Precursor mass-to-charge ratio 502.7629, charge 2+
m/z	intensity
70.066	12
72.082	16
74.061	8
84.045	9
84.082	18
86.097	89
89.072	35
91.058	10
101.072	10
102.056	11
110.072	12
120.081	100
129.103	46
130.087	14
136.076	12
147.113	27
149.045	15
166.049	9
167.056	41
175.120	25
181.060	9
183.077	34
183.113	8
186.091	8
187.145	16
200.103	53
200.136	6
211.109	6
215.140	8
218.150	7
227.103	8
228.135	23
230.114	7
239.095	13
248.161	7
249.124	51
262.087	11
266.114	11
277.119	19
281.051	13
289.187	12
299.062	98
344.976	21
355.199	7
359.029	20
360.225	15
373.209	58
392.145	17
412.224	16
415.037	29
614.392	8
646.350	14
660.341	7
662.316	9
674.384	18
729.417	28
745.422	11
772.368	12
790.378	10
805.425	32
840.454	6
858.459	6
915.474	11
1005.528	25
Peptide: AQMSNIAAAK, 99%
Intensity explained: 30%
Backbone bonds with an ion: 6 of 9
Source protein: T-complex protein 1 subunit gamma (SMACR_02519, A0A8S8ZL63)
Residues: 21-30
Species: Sordaria macrospora
Stretches of unproven order: A1-Q2, S4-I6
Annotation:
- 84.05: imm. Q-NH3
- 84.08: imm. K-NH3
- 86.10: imm. L/I
- 101.07: imm. Q
- 129.10: y1-H2O
- 130.09: y1-NH3
- 147.11: y1
- 183.08: b2-NH3
- 200.10: b2
- 218.15: y2
- 289.19: y3
- 360.23: y4
- 674.38: y7
- 805.43: y8
- 915.47: y9-H2O

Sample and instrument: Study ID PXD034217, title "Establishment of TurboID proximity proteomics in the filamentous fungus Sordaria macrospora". Species: Sordaria macrospora. Experimental condition: material: mycelium; medium: Sordaria Westergaard's medium with 50 nM biotin and 40 mg/L arginine; time: 4 days growth; treatment: biotin boost 10 µM, 30 min; extract: biotin affinity purification (Strep-Tactin). Proteolysis was carried out with trypsin. Instrument of acquisition: Q Exactive HF. Note that fragments of known charge are reported as if singly charged.